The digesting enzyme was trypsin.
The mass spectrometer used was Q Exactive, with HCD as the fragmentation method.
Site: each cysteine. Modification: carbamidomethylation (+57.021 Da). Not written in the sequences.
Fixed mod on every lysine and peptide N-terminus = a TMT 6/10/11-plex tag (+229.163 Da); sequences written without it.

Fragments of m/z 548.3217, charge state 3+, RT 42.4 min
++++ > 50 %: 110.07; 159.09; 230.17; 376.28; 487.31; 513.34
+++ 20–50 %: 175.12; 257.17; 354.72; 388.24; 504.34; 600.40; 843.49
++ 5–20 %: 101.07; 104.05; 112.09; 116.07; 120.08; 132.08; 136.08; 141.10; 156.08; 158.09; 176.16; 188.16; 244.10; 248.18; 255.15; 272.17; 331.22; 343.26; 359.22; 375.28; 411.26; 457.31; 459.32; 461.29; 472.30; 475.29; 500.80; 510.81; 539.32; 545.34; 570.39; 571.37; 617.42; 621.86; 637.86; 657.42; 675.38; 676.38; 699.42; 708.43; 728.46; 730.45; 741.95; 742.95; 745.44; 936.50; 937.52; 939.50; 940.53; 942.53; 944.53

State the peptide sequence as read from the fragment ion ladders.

Precursor (3+) at m/z 548.3217: neutral mass 1641.943 Da.

y series read C-terminus first; origin at water plus a proton (19.018):
y1 376.28: +357.26 = K(+229.16)
y2 513.34: +137.06 = H
y3 699.42: +186.08 = W
What is left from the last y ion to MH+: 943.53 = a gap of unknown composition

From a start of one proton (1.007), the b ions read from the N-terminal end:
b1 331.22: +330.21 = T with the terminal +229.16
b2 388.24: +57.02 = G
b3 487.31: +99.07 = V
b4 600.40: +113.09 = L/I
b5 728.46: +128.06 = Q
b6 843.49: +115.03 = D
b7 944.53: +101.04 = T
Remaining mass between the last b ion and MH+ - H2O: 680.41 = a gap of unknown composition

Match: TGVIQDTWHK, calculated mass 1641.924 Da. The steps do not tell L from I, so the letters chosen there are not shown by the ladders.

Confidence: near certain
Assigned peaks:
230.17,tag ion
110.07,H immonium
376.28,y1
487.31,b3
513.34,y2
159.09,W immonium
257.17,y2++
600.40,b4
843.49,b6
388.24,b2
101.07,Q immonium
459.32,a3
699.42,y3
944.53,b7
728.46,b5
331.22,b1
244.10,internal-QD